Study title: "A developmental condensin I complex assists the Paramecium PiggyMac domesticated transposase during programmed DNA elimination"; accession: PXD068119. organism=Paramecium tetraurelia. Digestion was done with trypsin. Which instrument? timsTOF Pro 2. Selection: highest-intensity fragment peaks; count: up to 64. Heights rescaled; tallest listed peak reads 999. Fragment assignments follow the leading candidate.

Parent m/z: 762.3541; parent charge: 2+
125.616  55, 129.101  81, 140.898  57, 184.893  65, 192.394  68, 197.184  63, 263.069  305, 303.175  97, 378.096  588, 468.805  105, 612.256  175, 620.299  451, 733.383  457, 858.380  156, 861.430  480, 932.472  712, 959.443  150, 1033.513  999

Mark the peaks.
303.175 -> y3; 620.299 -> y6; 733.383 -> y7; 861.430 -> y8; 932.472 -> y9; 1033.513 -> y10; 263.069 -> b2; 378.096 -> b3

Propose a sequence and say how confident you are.
M(ox)DDLTAQISTEAGR
Conf.: 0.99
Runners-up: n/a

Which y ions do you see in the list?
y3, y6, y7, y8, y9 and y10.

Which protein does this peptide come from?
KOW domain-containing protein (GSPATT00013468001, A0D4Q4), residues 519 to 532.

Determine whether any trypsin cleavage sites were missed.
No missed sites.

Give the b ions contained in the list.
b2 and b3.